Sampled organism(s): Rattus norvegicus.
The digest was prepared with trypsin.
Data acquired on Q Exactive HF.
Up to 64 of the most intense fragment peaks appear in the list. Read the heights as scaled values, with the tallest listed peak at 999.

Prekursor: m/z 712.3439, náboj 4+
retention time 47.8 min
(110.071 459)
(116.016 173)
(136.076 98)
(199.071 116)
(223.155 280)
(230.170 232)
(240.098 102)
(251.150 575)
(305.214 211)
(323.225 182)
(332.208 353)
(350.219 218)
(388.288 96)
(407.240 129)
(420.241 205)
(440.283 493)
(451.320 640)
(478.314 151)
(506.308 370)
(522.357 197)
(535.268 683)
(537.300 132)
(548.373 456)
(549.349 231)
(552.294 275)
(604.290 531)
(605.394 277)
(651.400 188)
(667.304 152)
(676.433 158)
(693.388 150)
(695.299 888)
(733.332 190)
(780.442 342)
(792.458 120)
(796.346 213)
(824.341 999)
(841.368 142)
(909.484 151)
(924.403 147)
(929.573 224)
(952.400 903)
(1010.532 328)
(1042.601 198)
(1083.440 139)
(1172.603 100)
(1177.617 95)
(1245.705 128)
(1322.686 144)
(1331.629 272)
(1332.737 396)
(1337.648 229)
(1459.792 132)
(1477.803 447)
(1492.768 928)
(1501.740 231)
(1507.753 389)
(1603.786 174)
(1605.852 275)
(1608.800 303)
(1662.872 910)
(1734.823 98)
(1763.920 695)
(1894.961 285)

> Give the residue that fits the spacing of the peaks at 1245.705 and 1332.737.
The separation is 87.032, consistent with serine (S) at residue mass 87.032.

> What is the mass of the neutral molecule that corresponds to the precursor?
2845.346 Da, which is the difference m/z − 1.00728 multiplied by 4.

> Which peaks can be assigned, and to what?
y1 +K(+304.21) 451.32
y2 +P 548.37
y3 +G 605.39
y4 +A 676.43
y7 +PGV 929.57
y9 +C(+57.02)R 1245.71
y10 +S 1332.74
y11 +C(+57.02) 1492.77
y12 +L 1605.85
y13 +G 1662.87
y14 +T 1763.92
y15 +M 1894.96
b1 +(+304.21)-D 420.24
b2 +D 535.27
b3 +C(+57.02) 695.30
b4 +E 824.34
b5 +Q 952.40
b6 +M 1083.44
a3 667.30
a4 796.35
a5 924.40
tag ion 305.21

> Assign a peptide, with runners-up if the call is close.
#1 (+304.21)-DDC(+57.02)EQMTGLC(+57.02)SC(+57.02)RPGVAGPK(+304.21) | confident

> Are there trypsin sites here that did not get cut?
None were missed.